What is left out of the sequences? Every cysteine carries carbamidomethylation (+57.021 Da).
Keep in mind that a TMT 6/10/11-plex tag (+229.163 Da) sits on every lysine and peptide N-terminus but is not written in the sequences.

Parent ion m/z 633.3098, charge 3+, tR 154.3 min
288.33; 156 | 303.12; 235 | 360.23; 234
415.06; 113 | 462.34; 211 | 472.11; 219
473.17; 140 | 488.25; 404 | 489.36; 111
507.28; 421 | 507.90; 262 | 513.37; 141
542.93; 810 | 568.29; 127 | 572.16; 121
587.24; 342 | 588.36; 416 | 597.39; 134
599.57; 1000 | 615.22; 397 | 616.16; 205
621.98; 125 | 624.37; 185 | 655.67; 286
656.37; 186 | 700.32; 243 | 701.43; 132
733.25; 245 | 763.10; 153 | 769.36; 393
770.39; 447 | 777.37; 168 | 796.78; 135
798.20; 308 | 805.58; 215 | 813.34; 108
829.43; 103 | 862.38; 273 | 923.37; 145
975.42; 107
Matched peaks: 288.33 y2 +LR; 488.25 y4 +EA; 923.37 y7 +CFQ; 462.34 y7^2; 733.25 b4; 975.42 b6 +LE; 568.29 b7^2 +C; 770.39 b10^2 +FQE; 862.38 b12^2 +AL; 796.78 b11-H2O^2; 489.36 y4+i
Peptide: WMADLECFQEALR, 99%
Modifications: only the fixed ones; Formula: C81[13C]4H129N20[15N]O24S2; Bonds covered: 7 of 12; Source protein: GPN-loop GTPase 1 (PAPYR_3078, A0ABQ8UQP3); Residues: 205-217; Protein's organism: Paratrimastix pyriformis

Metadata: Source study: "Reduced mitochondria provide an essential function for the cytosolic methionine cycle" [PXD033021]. The specimen is from Paratrimastix pyriformis. Recorded for this sample: material: cells; tmt channels: differential centrifugation subcellular fractions (LOPIT). The peptides result from digestion with trypsin. The instrument was Orbitrap Fusion, and the fragmentation method was CID. Fragment masses are of low resolution, good to about 0.5 m/z.